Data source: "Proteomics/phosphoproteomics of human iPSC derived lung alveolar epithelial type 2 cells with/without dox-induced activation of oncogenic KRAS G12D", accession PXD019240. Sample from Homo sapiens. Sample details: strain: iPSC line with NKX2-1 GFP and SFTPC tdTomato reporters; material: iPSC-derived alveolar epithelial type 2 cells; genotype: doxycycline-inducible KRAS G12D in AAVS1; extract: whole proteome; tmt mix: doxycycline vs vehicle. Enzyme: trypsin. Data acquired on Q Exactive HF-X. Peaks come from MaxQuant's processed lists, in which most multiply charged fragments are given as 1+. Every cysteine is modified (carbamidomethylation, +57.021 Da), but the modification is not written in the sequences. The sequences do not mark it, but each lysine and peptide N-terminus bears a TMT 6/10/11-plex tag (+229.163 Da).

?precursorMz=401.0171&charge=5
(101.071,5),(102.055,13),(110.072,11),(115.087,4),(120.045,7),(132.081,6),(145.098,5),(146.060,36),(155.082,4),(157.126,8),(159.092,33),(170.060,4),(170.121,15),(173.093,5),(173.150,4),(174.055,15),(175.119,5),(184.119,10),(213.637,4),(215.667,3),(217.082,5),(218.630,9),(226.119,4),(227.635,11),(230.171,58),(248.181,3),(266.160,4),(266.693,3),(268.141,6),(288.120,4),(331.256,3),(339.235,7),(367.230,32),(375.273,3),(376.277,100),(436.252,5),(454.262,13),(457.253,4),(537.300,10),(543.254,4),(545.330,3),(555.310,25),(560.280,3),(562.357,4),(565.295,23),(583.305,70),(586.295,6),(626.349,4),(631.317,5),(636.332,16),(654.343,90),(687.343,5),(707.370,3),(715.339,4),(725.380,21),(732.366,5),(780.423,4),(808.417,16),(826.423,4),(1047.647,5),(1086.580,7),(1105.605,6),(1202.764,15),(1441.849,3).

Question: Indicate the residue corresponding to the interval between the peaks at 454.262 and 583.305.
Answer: The peaks are 129.043 apart, matching glutamate (E) with residue mass 129.043.

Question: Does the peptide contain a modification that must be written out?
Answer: No, there is none to report.

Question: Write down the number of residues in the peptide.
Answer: A total of 13 residues.

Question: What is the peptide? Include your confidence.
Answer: HSEAATAQREEWK (high, 99%)

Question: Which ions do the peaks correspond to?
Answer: {"376.277": "y1", "654.343": "b4", "583.305": "b3", "230.171": "whole tag", "159.092": "immonium W", "367.230": "b1", "555.310": "a3", "565.295": "b3-H2O", "725.380": "b5", "808.417": "b6-H2O", "636.332": "b4-H2O", "102.055": "immonium E", "454.262": "b2", "110.072": "immonium H", "227.635": "b2++", "184.119": "b1++", "218.630": "b2-H2O++", "339.235": "a1", "101.071": "immonium Q", "145.098": "int AT-CO", "436.252": "b2-H2O", "173.093": "int AT", "217.082": "int SE", "562.357": "y2", "155.082": "int AT-H2O", "626.349": "a4", "826.423": "b6", "543.254": "int QREE", "288.120": "int SEA", "457.253": "int TAQR", "545.330": "y2-NH3", "707.370": "b5-H2O"}

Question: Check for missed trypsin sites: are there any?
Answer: Missed sites: 1, after R9.

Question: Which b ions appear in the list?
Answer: b1, b2, b3, b4, b5 and b6.

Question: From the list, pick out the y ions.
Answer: y1 and y2.